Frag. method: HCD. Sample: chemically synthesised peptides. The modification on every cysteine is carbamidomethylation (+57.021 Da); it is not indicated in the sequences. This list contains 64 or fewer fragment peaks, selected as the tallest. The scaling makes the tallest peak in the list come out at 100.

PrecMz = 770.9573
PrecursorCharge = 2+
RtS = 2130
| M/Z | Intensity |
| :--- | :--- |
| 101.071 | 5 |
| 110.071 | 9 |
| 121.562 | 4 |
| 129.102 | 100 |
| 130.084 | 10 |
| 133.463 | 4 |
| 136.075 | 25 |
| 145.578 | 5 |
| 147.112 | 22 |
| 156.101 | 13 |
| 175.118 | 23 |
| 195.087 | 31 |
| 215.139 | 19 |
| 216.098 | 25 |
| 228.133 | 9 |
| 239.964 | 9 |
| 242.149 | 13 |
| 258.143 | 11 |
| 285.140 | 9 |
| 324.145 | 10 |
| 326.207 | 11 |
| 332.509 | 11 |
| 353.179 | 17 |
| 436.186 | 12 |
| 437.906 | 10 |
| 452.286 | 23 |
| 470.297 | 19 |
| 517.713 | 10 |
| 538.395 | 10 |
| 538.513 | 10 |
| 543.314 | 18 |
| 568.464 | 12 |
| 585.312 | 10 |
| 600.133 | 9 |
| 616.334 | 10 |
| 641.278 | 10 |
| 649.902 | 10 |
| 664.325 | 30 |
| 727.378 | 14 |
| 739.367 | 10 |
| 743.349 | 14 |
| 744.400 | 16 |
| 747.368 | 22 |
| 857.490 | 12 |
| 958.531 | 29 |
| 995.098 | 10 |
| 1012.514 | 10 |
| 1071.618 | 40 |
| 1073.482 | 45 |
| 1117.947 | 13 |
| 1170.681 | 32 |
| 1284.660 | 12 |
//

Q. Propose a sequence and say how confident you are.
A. ELKVLTLQNNQLK
Confidence: near certain
Alternatives: none in contention

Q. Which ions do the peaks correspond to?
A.
129.102,y1-H2O
1071.618,y9
1170.681,y10
958.531,y8
452.286,b4-H2O
147.112,y1
470.297,b4
215.139,a2
744.400,y6
727.378,y6-NH3
857.490,y7
616.334,y5
649.902,y11(2+)
130.084,y1-NH3
101.071,imm Q

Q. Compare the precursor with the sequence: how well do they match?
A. The expected m/z is 770.9565, making the error +1.0 ppm.

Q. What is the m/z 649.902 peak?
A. The peak at m/z 649.902 belongs to y11(2+), i.e. the last 11 residues (KVLTLQNNQLK), charge 2+.

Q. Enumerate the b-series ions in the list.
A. b4.